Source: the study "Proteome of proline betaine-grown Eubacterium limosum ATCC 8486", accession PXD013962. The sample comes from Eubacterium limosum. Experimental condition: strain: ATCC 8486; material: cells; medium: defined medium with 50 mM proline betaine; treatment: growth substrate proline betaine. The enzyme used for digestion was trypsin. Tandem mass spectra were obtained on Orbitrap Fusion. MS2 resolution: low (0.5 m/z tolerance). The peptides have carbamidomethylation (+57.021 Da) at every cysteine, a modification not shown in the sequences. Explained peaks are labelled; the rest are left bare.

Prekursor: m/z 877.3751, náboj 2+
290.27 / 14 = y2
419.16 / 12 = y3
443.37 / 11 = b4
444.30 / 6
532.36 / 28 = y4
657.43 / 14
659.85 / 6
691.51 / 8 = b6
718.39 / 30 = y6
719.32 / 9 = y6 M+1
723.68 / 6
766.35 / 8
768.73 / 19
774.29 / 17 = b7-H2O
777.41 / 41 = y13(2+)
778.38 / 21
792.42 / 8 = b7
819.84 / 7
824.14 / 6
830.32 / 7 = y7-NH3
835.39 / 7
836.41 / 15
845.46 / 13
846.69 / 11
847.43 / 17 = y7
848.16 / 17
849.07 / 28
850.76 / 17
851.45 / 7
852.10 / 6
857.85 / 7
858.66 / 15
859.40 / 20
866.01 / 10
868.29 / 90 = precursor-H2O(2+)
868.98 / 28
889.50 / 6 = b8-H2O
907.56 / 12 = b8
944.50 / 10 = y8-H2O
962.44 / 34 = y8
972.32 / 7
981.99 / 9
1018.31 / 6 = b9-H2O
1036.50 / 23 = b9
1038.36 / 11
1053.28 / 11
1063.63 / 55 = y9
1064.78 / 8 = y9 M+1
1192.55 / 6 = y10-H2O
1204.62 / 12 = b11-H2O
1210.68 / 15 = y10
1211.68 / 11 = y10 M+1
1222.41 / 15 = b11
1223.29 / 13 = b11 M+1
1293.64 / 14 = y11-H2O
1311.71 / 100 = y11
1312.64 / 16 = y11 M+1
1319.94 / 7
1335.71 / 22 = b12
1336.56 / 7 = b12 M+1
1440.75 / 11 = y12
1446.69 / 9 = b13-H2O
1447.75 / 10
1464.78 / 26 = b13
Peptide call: AELETM(+15.99)TDEGEIEDR
Est. probability: 0.99
Mods: oxidation on M6
Chemical formula: C69H112N18O33S
Monoisotopic mass: 1752.7360 Da
Cleavages seen: 11 of 14
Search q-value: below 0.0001
Organism: Eubacterium limosum
Neutral mass: 1752.736 Da
Order taken from the database: A1-E2, G10-E11, D14-R15